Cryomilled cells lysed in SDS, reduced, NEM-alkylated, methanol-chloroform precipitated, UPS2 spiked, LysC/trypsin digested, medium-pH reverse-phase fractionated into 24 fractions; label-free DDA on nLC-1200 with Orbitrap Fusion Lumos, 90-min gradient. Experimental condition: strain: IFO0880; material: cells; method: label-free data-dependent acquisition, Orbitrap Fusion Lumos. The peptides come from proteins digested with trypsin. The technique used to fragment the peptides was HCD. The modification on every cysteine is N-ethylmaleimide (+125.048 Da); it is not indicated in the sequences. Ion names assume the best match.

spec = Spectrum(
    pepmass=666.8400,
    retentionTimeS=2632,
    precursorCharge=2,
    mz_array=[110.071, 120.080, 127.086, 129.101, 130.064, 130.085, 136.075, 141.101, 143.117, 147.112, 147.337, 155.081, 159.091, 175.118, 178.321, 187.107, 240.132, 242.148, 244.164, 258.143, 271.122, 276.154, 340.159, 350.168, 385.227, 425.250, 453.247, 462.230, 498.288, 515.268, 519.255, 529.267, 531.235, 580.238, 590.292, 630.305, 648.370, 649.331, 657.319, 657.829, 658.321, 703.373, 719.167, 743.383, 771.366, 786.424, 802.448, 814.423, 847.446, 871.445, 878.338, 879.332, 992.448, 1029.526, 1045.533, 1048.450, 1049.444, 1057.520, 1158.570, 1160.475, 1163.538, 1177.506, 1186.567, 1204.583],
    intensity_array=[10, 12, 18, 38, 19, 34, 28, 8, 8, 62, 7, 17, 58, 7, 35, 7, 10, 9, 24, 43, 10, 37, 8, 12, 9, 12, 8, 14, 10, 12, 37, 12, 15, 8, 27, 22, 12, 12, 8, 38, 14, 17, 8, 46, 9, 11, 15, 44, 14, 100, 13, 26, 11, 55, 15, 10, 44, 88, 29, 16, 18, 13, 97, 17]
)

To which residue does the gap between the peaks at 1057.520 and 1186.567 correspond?
Observed difference: 129.047. Matching residue: glutamate (E). Residue mass: 129.043.

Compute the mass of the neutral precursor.
By the relation M = (m/z − 1.00728) × 2, M is 1331.665 Da.

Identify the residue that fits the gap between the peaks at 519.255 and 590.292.
Here the gap is 71.037, a match for alanine (A) with its residue mass of 71.037.

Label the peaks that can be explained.
147.112: y(1) +K
276.154: y(2) +E
462.230: y(3) +W
519.255: y(4) +G
590.292: y(5) +A
703.373: y(6) +L
802.448: y(7) +V
1045.533: y(9) +NE
531.235: b(4)
630.305: b(5) +V
743.383: b(6) +L
814.423: b(7) +A
871.445: b(8) +G
1057.520: b(9) +W
529.267: b(9)^2+
1186.567: b(10) +E
129.101: y(1)-H2O
130.085: y(1)-NH3
258.143: y(2)-H2O
271.122: b(2)-NH3
786.424: a(7)
1029.526: a(9)
1158.570: a(10)
657.829: parent-H2O^2+
658.321: parent-NH3^2+
242.148: LAG internal
159.091: imm(W)

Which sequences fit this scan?
MRNEVLAGWEK
Conf.: 99%
Alternatives: none

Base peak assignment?
Ion b(8) is the peak at m/z 871.445: the first 8 residues (MRNEVLAG), charge 1+.

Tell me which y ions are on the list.
y1, y2, y3, y4, y5, y6, y7 and y9.

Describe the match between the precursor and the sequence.
Calculation gives m/z 666.8401, hence an error of -0.1 ppm.